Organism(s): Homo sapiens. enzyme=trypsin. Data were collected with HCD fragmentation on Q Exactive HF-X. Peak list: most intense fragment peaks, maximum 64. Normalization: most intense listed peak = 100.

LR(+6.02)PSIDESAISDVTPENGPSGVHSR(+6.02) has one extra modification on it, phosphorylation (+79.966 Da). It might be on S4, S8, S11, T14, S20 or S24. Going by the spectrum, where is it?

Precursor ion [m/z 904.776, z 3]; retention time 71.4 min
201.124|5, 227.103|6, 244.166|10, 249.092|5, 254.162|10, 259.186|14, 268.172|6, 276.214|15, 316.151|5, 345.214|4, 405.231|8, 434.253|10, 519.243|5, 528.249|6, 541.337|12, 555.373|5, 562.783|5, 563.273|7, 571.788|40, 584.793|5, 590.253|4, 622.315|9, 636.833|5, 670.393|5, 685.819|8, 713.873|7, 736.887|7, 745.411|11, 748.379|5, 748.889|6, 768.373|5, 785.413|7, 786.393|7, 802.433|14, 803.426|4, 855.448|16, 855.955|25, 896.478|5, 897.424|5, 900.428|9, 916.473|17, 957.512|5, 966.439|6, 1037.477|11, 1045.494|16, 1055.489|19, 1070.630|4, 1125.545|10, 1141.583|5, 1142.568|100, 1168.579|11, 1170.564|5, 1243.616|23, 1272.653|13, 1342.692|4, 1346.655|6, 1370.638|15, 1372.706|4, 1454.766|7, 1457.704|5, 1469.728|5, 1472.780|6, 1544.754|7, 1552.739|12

When tested against b6 at 768.373 and b7 at 897.424, the placement at S4 holds and the placement at S8 does not. Localization to S4 is in line with b9 at 1055.489, b10 at 1168.579 and y15 at 1544.754; localization to S11 is not. The site that agrees with b9 at 1055.489, y12 at 1243.616 and b12 at 1370.638 is S4 and not T14. Site assignment: S4 (LR(+6.02)PS(+79.97)IDESAISDVTPENGPSGVHSR(+6.02)).

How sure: 99%
Explained peaks: {"internal IS": 201.12, "internal PE": 227.10, "b2-NH3": 259.19, "y2": 268.17, "b2": 276.21, "internal ISD": 316.15, "y3": 405.23, "b9-H2O²⁺": 519.24, "b9²⁺": 528.25, "b5-H3PO4": 555.37, "y11-H2O²⁺": 562.78, "y11-NH3²⁺": 563.27, "y11²⁺": 571.79, "b10²⁺": 584.79, "y12²⁺": 622.32, "b12-H3PO4²⁺": 636.83, "b6-H3PO4": 670.39, "b12²⁺": 685.82, "b14-H3PO4²⁺": 736.89, "y7": 745.41, "b6": 768.37, "y8-NH3": 785.41, "y8": 802.43, "b7": 897.42, "y9": 916.47, "b9-H3PO4": 957.51, "b8-H2O": 966.44, "b9-H2O": 1037.48, "y10": 1045.49, "b9": 1055.49, "y11-NH3": 1125.55, "y11": 1142.57, "b10": 1168.58, "y12": 1243.62, "b12-H3PO4": 1272.65, "y13": 1342.69, "b12": 1370.64, "y14": 1457.70, "b14-H3PO4": 1472.78, "y15": 1544.75, "b14-H2O": 1552.74}